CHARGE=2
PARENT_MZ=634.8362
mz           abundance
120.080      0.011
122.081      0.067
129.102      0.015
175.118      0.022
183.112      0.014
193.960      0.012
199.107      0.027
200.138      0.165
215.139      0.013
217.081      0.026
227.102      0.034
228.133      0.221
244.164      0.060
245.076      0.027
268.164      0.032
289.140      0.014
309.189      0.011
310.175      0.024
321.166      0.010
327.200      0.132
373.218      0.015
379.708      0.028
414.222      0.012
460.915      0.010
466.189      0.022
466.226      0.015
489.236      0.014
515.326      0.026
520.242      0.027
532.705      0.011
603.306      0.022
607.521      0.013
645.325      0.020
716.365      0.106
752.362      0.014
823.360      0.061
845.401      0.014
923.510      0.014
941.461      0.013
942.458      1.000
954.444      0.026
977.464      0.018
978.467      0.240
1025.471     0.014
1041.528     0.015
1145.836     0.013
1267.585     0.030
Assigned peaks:
y1 +R	175.118
y3 +PT	373.218
y6 +GSQ	645.325
y7 +A	716.365
y8 +E	845.401
y9 +P	942.458
y10 +V	1041.528
b2 +NL	228.133
b3 +V	327.200
b3-H2O	309.189
b3-NH3	310.175
a2	200.138
internal PT	199.107
internal PE	227.102
Top candidate: NLVPEAGSQPTR
Match confidence: confident
Precursor error: +4.6 ppm | Backbone bonds with an ion: 7 of 11 | Observed mass: 1267.658 Da | Residues whose order the peaks leave open: N1-L2, G7-Q9, P10-T11

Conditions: Sample source (organism): Arabidopsis thaliana. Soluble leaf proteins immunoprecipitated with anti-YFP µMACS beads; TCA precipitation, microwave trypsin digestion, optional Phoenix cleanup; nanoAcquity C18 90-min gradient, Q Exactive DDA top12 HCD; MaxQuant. Sample details: strain: Col-0; extract: anti-YFP co-immunoprecipitate. The protease here was trypsin. Instrument: Q Exactive. These are deconvoluted peaks, so an ion of higher charge, the precursor included, can appear at its 1+ m/z.